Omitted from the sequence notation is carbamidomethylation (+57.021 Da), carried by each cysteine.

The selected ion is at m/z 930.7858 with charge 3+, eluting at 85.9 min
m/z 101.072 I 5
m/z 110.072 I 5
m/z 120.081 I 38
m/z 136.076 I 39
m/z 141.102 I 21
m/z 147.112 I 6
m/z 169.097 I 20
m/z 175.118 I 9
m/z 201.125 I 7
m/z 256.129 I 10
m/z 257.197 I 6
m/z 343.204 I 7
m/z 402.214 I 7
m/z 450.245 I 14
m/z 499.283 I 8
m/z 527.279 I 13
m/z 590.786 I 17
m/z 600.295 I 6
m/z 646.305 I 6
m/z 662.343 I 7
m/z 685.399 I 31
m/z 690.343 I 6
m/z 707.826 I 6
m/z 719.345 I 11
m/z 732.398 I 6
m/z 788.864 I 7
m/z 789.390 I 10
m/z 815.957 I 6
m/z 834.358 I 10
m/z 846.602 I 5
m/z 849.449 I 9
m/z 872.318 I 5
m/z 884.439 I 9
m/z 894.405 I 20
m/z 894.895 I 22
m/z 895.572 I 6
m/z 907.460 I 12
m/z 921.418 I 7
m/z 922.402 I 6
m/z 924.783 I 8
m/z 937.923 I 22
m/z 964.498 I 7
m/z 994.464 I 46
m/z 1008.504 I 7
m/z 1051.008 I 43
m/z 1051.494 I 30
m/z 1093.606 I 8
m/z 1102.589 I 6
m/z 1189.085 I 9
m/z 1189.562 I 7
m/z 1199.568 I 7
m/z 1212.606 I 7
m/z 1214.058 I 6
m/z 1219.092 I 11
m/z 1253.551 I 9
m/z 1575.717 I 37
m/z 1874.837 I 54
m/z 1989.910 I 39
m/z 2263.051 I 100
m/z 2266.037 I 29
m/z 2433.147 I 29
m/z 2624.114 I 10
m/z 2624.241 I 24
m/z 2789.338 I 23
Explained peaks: 175.118 (y1); 450.245 (y3); 884.439 (y6); 1199.568 (y9); 600.295 (y9(2+)); 1575.717 (y12); 894.405 (y14(2+)); 1874.837 (y15); 937.923 (y15(2+)); 994.464 (y16(2+)); 1051.008 (y17(2+)); 1189.085 (y19(2+)); 169.097 (b2); 256.129 (b3); 527.279 (b6); 690.343 (b7); 141.102 (a2); 924.783 (precursor-18(3+)); 201.125 (int(LS)); 101.072 (immonium Q); 120.081 (immonium F); 136.076 (immonium Y)
Ranking:
1. PASTGLYILSPDFNDLSDYRDQFR 99%
PTMs: none
Formula: C125H184N32O41
Error: +2.1 ppm
Matched intensity: 43%
Bond coverage: 13 of 23
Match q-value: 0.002
Order taken from the database: P1-A2, T4-G5, P11-D12, F13-D15, L16-D18, Y19-D21, Q22-F23

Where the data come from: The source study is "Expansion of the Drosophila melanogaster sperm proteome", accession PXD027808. The sample originates from Drosophila melanogaster. Conditions of this sample: strain: w1118; material: sperm from seminal vesicles; time: 7 days old; medium: cornmeal medium. Proteins were digested with trypsin. Instrument | Q Exactive.